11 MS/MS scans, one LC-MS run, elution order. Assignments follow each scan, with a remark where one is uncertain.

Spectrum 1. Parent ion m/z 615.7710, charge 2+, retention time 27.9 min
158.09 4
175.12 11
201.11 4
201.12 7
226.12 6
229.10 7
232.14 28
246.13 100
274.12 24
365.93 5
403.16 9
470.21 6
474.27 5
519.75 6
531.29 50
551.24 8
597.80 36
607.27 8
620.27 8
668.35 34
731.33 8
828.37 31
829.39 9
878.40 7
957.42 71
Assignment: C[Carbamidomethyl]IEC[Carbamidomethyl]HGVE[Methyl]GR (prob. 0.85); none of these (prob. 0.15)
Monoisotopic mass: 1229.5281 Da | Backbone bonds with an ion: 7 of 9 | Stretches of unproven order: C1-I2, V7-E8
Assigned peaks: y1-17 at 158.09 | y1 at 175.12 | y2 at 232.14 | a2 at 246.13 | b2 at 274.12 | b3 at 403.16 | y8-18^2 at 470.21 | y4 at 474.27 | y5 at 531.29 | y6 at 668.35 | y7 at 828.37 | y8 at 957.42

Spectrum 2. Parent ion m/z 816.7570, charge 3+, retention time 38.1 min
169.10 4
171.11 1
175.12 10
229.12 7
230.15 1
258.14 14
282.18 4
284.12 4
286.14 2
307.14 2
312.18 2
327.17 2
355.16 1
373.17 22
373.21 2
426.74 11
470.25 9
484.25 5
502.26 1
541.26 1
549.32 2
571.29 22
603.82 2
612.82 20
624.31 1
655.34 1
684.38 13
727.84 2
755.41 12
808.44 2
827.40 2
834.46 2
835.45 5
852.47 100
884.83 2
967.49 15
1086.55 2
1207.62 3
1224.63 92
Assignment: no peptide assigned

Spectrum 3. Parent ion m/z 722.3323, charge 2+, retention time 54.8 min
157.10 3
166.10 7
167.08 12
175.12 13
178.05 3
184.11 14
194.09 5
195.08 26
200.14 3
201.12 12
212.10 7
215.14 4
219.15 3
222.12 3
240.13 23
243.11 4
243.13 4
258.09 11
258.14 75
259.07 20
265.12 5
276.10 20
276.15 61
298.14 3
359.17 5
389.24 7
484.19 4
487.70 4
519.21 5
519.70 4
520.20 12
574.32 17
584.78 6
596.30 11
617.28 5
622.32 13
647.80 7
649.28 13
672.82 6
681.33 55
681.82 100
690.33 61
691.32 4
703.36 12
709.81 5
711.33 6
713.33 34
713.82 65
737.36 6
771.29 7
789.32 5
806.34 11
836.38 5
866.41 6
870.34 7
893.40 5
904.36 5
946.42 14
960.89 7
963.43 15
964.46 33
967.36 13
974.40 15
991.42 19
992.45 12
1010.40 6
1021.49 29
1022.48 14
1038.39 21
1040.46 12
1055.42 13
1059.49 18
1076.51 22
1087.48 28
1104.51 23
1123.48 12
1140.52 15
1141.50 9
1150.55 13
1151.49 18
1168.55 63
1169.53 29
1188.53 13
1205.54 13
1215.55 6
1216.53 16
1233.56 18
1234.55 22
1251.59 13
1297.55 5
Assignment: QM[Oxidation]FGPGVDNAIEK with a sodium ion in place of a proton (+21.982 Da); the site is not settled (prob. 0.90)
Assigned peaks: b2-64 at 212.10 | b2-18 at 258.09 | y2-18 at 258.14 | b2-17 at 259.07 | b2 at 276.10 | y2 at 276.15 | b3-64 at 359.17 | y3 at 389.24 | y5 at 574.32 | y11^2 at 584.78 | precursor-64^2 at 690.33 | y6 at 711.33 | precursor-18^2 at 713.33 | precursor-17^2 at 713.82 | b8-64 at 806.34 | b8 at 870.34 | y9 at 964.46 | b9-17 at 967.36 | b10-64 at 991.42 | y10 at 1021.49 | b10-17 at 1038.39 | b10 at 1055.42 | b11-64 at 1104.51 | y11-18 at 1150.55 | y11 at 1168.55 | b12 at 1297.55

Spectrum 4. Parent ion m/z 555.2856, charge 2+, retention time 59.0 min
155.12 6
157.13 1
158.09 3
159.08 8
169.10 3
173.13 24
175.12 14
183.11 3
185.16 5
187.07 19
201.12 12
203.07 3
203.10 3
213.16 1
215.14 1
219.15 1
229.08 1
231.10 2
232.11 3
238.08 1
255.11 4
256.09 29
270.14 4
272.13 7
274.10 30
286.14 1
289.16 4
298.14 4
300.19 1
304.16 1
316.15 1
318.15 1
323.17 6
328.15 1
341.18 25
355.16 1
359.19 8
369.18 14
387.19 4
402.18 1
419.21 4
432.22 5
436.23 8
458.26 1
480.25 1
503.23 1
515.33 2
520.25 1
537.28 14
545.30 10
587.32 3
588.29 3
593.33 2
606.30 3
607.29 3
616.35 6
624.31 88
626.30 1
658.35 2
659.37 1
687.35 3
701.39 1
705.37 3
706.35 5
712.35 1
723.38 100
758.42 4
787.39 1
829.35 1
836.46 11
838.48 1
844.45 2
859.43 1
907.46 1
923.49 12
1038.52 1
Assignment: unknown

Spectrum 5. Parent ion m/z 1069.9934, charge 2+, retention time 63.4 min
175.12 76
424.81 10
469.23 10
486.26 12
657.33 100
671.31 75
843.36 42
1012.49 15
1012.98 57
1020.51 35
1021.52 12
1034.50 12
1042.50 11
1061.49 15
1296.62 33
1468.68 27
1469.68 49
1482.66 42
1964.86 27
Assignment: DRGINDGDYVYVDGNPVDR (prob. 0.90)
Monoisotopic mass: 2137.9665 Da | Backbone bonds with an ion: 7 of 18 | Stretches of unproven order: R2-D6, G7-D8, Y9-V10, Y11-D13, G14-N15, P16-D18
Assigned peaks: y1 at 175.12 | y4-17 at 469.23 | y4 at 486.26 | y6 at 657.33 | b6 at 671.31 | b8 at 843.36 | y18^2 at 1012.49 | y9 at 1034.50 | precursor-17^2 at 1061.49 | y11 at 1296.62 | y13 at 1468.68 | b13 at 1482.66 | b18 at 1964.86

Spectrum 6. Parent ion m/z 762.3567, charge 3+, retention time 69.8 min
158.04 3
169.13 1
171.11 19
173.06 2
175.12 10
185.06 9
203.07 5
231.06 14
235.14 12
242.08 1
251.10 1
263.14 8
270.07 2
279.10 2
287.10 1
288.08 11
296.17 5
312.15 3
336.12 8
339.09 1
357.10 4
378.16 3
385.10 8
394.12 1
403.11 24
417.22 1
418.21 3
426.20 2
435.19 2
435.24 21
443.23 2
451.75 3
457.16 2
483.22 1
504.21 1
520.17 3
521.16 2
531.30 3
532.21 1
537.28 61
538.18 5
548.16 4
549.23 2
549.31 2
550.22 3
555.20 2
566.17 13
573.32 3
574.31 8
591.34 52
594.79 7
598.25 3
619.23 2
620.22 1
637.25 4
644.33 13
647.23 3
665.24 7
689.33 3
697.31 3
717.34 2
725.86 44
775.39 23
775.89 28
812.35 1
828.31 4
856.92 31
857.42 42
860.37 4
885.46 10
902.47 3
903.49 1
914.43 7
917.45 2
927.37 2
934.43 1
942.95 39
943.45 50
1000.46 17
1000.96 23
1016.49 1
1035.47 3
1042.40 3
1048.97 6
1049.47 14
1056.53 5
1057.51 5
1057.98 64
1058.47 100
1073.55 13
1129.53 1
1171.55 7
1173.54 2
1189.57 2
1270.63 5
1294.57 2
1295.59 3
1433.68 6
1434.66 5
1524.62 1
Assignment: GIN[Deamidated]DGDYVYVDGNPVDRPYR (prob. 0.98)
Monoisotopic mass: 2284.0396 Da | Backbone bonds with an ion: 14 of 19 | Stretches of unproven order: G1-I2, G12-N13, P14-D16, P18-Y19
Assigned peaks: b2 at 171.11 | DG internal at 173.06 | y1 at 175.12 | N[Deamidated]D-28 internal at 203.07 | N[Deamidated]D internal at 231.06 | YV-28 internal at 235.14 | DY-28 internal at 251.10 | YV internal at 263.14 | DY internal at 279.10 | DGN internal at 287.10 | N[Deamidated]DG internal at 288.08 | y4^2 at 296.17 | PVD internal at 312.15 | GDY internal at 336.12 | DYV internal at 378.16 | N[Deamidated]DGD internal at 403.11 | y3-18 at 417.22 | y3-17 at 418.21 | NPVD internal at 426.20 | GDYV internal at 435.19 | y3 at 435.24 | y7-17^2 at 443.23 | y7^2 at 451.75 | y9^2 at 537.28 | b6-18 at 555.20 | y4-18 at 573.32 | y4-17 at 574.31 | y4 at 591.34 | y10^2 at 594.79 | y11^2 at 644.33 | y5-17 at 689.33 | y12-17^2 at 717.34 | y12^2 at 725.86 | y13^2 at 775.39 | y13^2 M+1 at 775.89 | y14^2 at 856.92 | y14^2 M+1 at 857.42 | y7-17 at 885.46 | y15^2 at 914.43 | y16-17^2 at 934.43 | y16^2 at 942.95 | y16^2 M+1 at 943.45 | y17^2 at 1000.46 | y17^2 M+1 at 1000.96 | y18-18^2 at 1048.97 | y18-17^2 at 1049.47 | y18^2 at 1057.98 | y18^2 M+1 at 1058.47 | y9 at 1073.55 | y10-17 at 1171.55 | y11-17 at 1270.63 | y12-17 at 1433.68

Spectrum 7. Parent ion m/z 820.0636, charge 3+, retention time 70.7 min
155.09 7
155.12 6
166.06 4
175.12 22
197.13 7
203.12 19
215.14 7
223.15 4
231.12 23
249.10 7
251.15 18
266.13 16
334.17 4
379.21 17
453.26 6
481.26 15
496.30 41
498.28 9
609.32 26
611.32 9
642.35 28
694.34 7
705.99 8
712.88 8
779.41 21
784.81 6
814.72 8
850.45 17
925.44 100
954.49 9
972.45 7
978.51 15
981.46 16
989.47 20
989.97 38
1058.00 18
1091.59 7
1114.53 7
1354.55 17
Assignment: VMIHQPMGGFQGQATEIDIHAR + a sodium ion in place of a proton (+21.982 Da) (site open) (prob. 0.40); none of these (prob. 0.60)
Assigned peaks: y1 at 175.12 | a2 at 203.12 | IH-28 internal at 223.15 | b2 at 231.12 | IH internal at 251.15 | HQ internal at 266.13 | IHQ internal at 379.21 | a4 at 453.26 | b4 at 481.26 | y4 at 496.30 | b5 at 609.32 | y17^2 at 925.44 | y18^2 at 989.47 | y18^2 M+1 at 989.97 | y19^2 at 1058.00 | y20^2 at 1114.53

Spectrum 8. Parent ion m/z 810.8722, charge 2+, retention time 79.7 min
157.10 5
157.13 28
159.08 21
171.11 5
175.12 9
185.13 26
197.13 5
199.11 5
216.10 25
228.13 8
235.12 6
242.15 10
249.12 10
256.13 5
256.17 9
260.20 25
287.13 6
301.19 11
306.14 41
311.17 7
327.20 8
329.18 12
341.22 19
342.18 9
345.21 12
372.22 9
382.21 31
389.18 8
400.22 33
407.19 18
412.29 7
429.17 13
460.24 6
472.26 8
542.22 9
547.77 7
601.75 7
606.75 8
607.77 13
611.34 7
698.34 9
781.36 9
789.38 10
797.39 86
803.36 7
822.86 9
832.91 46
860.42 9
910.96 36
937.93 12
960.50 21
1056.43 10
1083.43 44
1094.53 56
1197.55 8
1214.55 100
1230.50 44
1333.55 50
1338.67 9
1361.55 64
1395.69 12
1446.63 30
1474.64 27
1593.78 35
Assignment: TGFTPGQENEFMIK, carrying a sodium ion in place of a proton (+21.982 Da) at an undetermined site (prob. 0.90)
Assigned peaks: b2 at 159.08 | TPG internal at 256.13 | y2 at 260.20 | b3 at 306.14 | b4-18 at 389.18 | b4 at 407.19 | GQEN internal at 429.17 | y10^2 at 607.77 | y6 at 803.36 | b10 at 1083.43 | y10 at 1214.55 | b11 at 1230.50 | a12 at 1333.55 | b12 at 1361.55 | a13 at 1446.63 | b13 at 1474.64

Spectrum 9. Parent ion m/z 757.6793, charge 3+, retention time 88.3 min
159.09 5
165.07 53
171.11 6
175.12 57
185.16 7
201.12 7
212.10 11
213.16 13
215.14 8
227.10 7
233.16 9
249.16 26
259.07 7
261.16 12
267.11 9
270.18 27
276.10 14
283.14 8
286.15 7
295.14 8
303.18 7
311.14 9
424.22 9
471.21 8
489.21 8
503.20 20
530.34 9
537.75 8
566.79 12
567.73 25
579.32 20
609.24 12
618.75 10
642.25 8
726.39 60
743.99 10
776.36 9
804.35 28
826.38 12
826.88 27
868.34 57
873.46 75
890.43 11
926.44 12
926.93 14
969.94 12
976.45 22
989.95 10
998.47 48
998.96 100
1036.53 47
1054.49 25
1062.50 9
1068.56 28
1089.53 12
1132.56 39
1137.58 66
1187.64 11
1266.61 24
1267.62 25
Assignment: M[Oxidation]QGSSLPEHETYFFYLQR, carrying a sodium ion in place of a proton (+21.982 Da) at an undetermined site (prob. 0.90)
Assigned peaks: y1 at 175.12 | SL internal at 201.12 | b2-64 at 212.10 | b2-17 at 259.07 | HE internal at 267.11 | b2 at 276.10 | YF-28 internal at 283.14 | y2-17 at 286.15 | FF internal at 295.14 | y2 at 303.18 | YF internal at 311.14 | FYL internal at 424.22 | b9^2 at 503.20 | b10^2 at 567.73 | y4 at 579.32 | b11-18^2 at 609.24 | y5 at 726.39 | b8-64 at 804.35 | y12^2 at 826.38 | b8 at 868.34 | y6 at 873.46 | y14^2 at 926.44 | y15^2 at 969.94 | y16-17^2 at 989.95 | y16^2 at 998.47 | y16^2 M+1 at 998.96 | y7 at 1036.53 | y17^2 at 1062.50 | y8 at 1137.58 | y9 at 1266.61 | y9 M+1 at 1267.62

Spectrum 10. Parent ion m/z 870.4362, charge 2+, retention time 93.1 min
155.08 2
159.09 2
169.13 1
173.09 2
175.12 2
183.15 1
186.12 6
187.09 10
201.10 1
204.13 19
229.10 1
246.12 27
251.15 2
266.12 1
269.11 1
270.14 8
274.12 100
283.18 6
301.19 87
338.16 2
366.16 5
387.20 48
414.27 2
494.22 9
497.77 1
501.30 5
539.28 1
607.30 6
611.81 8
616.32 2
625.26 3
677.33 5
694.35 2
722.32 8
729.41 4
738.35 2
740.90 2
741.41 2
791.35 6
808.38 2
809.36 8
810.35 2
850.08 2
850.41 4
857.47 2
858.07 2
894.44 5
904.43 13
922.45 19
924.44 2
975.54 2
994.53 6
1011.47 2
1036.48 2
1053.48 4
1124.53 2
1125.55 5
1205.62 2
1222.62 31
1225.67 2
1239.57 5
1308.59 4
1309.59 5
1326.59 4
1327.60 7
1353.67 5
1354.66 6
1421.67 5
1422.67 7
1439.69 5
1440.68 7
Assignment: SWLMPMHQLDSLPGK (prob. 0.75); none of these (prob. 0.25)
Assigned peaks: PG internal at 155.08 | Imm-W at 159.09 | y2-18 at 186.12 | MP-28 internal at 201.10 | y2 at 204.13 | MP internal at 229.10 | a2 at 246.12 | HQ internal at 266.12 | MH internal at 269.11 | b2 at 274.12 | y3-18 at 283.18 | y3 at 301.19 | PMH internal at 366.16 | b3 at 387.20 | y4 at 414.27 | y9^2 at 497.77 | y5 at 501.30 | PMHQL internal at 607.30 | y11^2 at 611.81 | y6 at 616.32 | y12^2 at 677.33 | y7 at 729.41 | y8 at 857.47 | y9 at 994.53 | b8 at 1011.47 | b9 at 1124.53 | y10 at 1125.55 | y11-17 at 1205.62 | y11 at 1222.62 | b10 at 1239.57 | b11-18 at 1308.59 | b11-17 at 1309.59 | b11 at 1326.59 | b11 M+1 at 1327.60 | y12 at 1353.67 | b12-18 at 1421.67 | b12-17 at 1422.67 | b12 at 1439.69

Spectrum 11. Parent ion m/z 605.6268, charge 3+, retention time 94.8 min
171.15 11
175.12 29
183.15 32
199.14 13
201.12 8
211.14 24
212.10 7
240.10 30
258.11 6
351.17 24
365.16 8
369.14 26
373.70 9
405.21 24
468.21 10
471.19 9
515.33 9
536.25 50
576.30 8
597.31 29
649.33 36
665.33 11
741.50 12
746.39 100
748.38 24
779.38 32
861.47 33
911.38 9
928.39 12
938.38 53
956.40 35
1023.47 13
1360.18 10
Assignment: EQEVYVGELPLMTER with a sodium ion in place of a proton (+21.982 Da) (unlocalised) (prob. 0.90)
Assigned peaks: y1 at 175.12 | LP-28 internal at 183.15 | LP internal at 211.14 | b2-18 at 240.10 | b2 at 258.11 | b3-18 at 369.14 | y6^2 at 373.70 | y3 at 405.21 | b4-18 at 468.21 | YVGE[Cation:Na] internal at 471.19 | y4 at 536.25 | y5 at 649.33 | y11^2 at 665.33 | y6 at 746.39 | y13^2 at 779.38 | b8-18 at 938.38 | b8 at 956.40

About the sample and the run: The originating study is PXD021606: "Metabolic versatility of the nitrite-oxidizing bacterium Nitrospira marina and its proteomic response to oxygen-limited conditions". The sample derives from Nitrospira marina Nb-295. The proteins were cleaved with trypsin. For these measurements the instrument was Q Exactive.